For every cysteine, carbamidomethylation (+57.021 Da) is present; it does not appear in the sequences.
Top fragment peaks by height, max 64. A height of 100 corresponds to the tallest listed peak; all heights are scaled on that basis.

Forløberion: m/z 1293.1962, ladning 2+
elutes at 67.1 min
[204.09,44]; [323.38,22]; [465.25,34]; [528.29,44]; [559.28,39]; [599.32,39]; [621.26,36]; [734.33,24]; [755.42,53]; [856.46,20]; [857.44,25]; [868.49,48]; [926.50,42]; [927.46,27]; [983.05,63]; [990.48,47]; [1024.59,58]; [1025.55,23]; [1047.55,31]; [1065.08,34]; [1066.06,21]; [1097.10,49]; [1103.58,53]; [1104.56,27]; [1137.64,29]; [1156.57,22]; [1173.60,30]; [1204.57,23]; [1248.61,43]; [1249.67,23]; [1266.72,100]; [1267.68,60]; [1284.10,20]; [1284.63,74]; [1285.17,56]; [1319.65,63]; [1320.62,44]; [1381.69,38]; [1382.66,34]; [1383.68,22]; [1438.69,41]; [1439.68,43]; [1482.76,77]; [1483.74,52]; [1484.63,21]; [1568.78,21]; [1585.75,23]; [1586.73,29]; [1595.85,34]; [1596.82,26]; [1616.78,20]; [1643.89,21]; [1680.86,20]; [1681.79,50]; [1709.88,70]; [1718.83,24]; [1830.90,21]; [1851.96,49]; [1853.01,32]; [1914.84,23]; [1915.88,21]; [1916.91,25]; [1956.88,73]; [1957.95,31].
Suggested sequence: GGYDVEIK[Methyl]NITDELGVLGVAGPQAR (0.40)
Neutral mass: 2584.378 Da
Fragment assignments: [(528.29, "y5"), (599.32, "y6"), (621.26, "b6"), (734.33, "b7"), (755.42, "y8"), (868.49, "y9"), (926.50, "y18²⁺"), (983.05, "y19²⁺"), (990.48, "b9"), (1024.59, "y11"), (1097.10, "y21²⁺"), (1103.58, "b10"), (1137.64, "y12"), (1249.67, "y13-NH3"), (1266.72, "y13"), (1319.65, "b12"), (1482.76, "y15"), (1595.85, "y16"), (1709.88, "y17"), (1830.90, "b17")]

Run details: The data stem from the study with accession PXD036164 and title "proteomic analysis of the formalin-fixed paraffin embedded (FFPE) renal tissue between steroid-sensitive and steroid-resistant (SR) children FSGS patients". Material from Homo sapiens was analysed. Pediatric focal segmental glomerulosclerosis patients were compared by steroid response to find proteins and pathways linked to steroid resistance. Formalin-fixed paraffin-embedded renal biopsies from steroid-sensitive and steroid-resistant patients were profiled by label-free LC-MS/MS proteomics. Sample conditions: material: kidney biopsy, formalin-fixed paraffin-embedded; clinical group: focal segmental glomerulosclerosis (children). The peptides come from proteins digested with trypsin. Mass spectrometer Q Exactive HF, fragmentation HCD.